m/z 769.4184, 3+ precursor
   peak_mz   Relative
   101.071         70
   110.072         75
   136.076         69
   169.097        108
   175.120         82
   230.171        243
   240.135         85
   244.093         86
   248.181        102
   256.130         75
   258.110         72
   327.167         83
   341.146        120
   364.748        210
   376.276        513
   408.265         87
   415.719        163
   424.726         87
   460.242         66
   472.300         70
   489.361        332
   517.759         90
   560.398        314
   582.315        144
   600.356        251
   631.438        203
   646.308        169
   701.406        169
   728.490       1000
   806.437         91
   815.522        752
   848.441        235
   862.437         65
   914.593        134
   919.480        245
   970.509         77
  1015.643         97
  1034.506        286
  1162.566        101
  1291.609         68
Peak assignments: 376.276 [y1], 489.361 [y2], 560.398 [y3], 631.438 [y4], 728.490 [y5], 364.748 [y5^2], 815.522 [y6], 408.265 [y6^2], 914.593 [y7], 1015.643 [y8], 472.300 [b2], 600.356 [b3], 701.406 [b4], 848.441 [b5], 919.480 [b6], 1034.506 [b7], 1162.566 [b8], 1291.609 [b9], 970.509 [b7-CH4SO], 169.097 [internal-PA], 240.135 [internal-PAA], 244.093 [internal-DQ], 256.130 [internal-SPA], 258.110 [internal-QE], 327.167 [internal-SPAA], 101.071 [immonium Q], 230.171 [whole tag]
Candidate: (+229.16)-ELQTM(+15.99)ADQETVSPAAIK(+229.16), probability 99%
Modifications: a TMT 6/10/11-plex tag on the N-terminus, oxidation on M5 and a TMT 6/10/11-plex tag on K17; Share of listed intensity explained: 82%; Organism: Rattus norvegicus; Measured neutral mass: 2305.233 Da; Residues the ladder does not order: E1-L2

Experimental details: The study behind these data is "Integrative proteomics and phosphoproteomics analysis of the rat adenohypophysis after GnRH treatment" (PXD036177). The sample is from Rattus norvegicus. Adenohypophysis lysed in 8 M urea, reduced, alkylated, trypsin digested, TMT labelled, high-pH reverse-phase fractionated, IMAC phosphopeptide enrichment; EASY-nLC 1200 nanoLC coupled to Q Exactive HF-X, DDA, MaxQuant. Conditions of this sample: material: adenohypophysis; multiplexed conditions: negative control and GnRH (gonadorelin) treated. Digestion protease: trypsin. The technique used to fragment the peptides was HCD.